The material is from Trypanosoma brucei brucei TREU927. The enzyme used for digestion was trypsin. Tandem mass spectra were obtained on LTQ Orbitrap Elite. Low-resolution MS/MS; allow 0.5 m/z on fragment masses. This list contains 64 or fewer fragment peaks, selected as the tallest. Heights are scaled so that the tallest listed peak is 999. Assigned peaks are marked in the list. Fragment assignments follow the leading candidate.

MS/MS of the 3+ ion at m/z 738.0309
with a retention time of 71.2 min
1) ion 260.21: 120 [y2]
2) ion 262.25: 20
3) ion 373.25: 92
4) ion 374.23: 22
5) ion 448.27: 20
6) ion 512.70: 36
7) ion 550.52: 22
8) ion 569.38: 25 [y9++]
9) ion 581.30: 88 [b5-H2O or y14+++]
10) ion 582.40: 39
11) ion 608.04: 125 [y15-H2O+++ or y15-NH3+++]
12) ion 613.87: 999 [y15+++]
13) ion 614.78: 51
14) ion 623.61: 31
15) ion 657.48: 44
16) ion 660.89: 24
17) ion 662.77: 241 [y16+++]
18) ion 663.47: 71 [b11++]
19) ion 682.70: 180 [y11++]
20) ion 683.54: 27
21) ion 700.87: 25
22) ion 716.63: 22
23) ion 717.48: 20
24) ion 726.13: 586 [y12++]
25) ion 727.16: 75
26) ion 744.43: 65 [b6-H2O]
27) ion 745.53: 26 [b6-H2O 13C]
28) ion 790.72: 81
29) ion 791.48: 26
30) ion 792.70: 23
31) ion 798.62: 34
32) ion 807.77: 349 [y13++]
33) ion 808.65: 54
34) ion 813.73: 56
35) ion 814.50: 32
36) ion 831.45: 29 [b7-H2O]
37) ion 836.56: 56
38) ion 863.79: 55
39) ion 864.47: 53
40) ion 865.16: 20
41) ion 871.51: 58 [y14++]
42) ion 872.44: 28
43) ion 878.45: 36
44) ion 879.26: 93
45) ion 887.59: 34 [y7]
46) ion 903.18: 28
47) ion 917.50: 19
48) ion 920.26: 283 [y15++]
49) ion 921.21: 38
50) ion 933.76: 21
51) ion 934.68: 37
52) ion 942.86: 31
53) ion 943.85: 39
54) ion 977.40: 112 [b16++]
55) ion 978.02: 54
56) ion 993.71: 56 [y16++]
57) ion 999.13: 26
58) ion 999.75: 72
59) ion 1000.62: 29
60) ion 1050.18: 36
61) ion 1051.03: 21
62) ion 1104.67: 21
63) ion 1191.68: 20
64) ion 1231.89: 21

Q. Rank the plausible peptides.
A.
  EPFPQYSPELHFFAFDIK (0.99)